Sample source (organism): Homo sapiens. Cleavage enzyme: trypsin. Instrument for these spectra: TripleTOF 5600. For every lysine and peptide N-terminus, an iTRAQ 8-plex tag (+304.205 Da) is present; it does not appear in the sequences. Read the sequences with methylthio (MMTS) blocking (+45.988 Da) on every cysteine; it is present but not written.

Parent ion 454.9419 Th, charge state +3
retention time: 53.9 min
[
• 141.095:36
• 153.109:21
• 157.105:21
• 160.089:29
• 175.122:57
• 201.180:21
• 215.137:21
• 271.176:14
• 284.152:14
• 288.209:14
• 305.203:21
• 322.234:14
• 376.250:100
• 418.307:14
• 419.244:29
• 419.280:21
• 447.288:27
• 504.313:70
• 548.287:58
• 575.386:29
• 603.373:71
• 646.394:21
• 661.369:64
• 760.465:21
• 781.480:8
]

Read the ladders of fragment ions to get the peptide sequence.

The precursor ion at m/z 454.9419 carries charge 3+, so its neutral mass is 1361.804 Da.

y series, C-terminal residue first, counted from water plus a proton (19.018):
y1 175.122: +156.104 = R
y2 288.209: +113.087 = L/I
y3 419.244: +131.035 = M
y4 548.287: +129.043 = E
y5 661.369: +113.082 = L/I
Last y ion to MH+: 701.44 = an open gap

The b ladder begins at 1.007 (a proton) and is read from the N-terminus:
b1 376.250: +375.243 = A with the terminal +304.21
b2 447.288: +71.038 = A
b3 504.313: +57.025 = G
b4 603.373: +99.060 = V

The complement of y 661.369 lies 99.08 from b 603.373: V

AAGVVLEMIR matches; calculated mass 1361.801 Da. Caveat: nothing in these steps tells L from I.

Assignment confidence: firm, 99%
Assigned peaks: 175.122 is y1; 271.176 is y2-17; 288.209 is y2; 376.250 is b1; 419.244 is y3; 447.288 is b2; 504.313 is b3; 548.287 is y4; 575.386 is a4; 603.373 is b4; 661.369 is y5